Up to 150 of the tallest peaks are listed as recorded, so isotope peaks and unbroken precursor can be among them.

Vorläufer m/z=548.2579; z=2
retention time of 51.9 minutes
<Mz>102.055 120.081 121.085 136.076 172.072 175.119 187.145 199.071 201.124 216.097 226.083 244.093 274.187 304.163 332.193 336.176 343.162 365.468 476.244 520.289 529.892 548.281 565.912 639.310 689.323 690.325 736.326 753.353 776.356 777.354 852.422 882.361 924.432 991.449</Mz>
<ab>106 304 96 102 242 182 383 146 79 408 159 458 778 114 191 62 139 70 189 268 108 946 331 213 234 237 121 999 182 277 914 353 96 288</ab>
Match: NEVNYSDVR
Reliability: high
Mods: none; Molecular formula: C45H70N14O18; Precursor mass error: +1.8 ppm; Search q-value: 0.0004; Source protein: Peroxisomal catalase A (CTA1, P15202); Residues: 9-17; Taxon: Saccharomyces cerevisiae
Fragment assignments: y1 175.12, y2 274.19, y4 476.24, y5 639.31, y6 753.35, y7 852.42, b2 244.09, b3 343.16, y6-NH3 736.33, b2-H2O 226.08, a2 216.10, imm E 102.06, imm Y 136.08

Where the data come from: Organism(s): Saccharomyces cerevisiae. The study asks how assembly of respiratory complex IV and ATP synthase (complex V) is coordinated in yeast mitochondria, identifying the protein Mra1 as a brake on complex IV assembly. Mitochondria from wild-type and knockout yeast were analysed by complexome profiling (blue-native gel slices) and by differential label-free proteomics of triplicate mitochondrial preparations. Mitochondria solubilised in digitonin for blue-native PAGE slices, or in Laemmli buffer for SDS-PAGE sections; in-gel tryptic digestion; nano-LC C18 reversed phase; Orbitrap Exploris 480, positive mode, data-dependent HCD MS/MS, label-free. Sample details: material: mitochondria. Proteins were cut into peptides with trypsin. The data come from Orbitrap Exploris 480.